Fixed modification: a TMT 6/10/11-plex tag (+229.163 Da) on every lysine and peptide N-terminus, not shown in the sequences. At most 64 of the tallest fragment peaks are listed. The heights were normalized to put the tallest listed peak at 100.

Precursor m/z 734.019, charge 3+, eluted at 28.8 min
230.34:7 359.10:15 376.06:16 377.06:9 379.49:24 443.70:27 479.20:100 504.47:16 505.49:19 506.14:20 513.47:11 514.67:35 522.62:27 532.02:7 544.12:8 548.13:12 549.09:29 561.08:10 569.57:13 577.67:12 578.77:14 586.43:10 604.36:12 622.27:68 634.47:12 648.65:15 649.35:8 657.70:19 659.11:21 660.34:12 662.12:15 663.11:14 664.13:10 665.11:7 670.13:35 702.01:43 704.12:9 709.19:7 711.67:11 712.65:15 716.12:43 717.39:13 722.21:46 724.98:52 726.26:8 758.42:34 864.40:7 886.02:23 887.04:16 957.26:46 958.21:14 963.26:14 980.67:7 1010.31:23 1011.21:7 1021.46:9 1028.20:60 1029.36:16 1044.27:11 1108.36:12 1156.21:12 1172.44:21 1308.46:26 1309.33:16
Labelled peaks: 532.02 is y4; 1028.20 is y9; 514.67 is y9 2+; 1156.21 is y10; 578.77 is y10 2+; 657.70 is y12 2+; 722.21 is y13 2+; 544.12 is b3; 659.11 is b4; 758.42 is b5; 1044.27 is b8; 1172.44 is b9; 963.26 is b16 2+; 577.67 is b9-H2O 2+; 704.12 is b12-H2O 2+; 479.20 is y8 2+ or b7 2+; 622.27 is y11 2+ or b10 2+; 957.26 is y8 or b7; 1029.36 is y9 iso1
Peptide call: DAQDVQASQAE[Dehydrated]ADQQQTR
Estimated confidence: tentative
Not ruled out: DAQDVQASQAEAD[Dehydrated]QQQTR (speculative)
Source protein: Ribosome-binding protein 1 (RRBP1, Q9P2E9); Location: 971-988; Organism: Homo sapiens

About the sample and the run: This sample is of Homo sapiens origin. Digestion protease: trypsin. For these measurements the instrument was Orbitrap Fusion Lumos and fragmentation was done by CID. The fragment scans are low resolution (about ±0.5 m/z).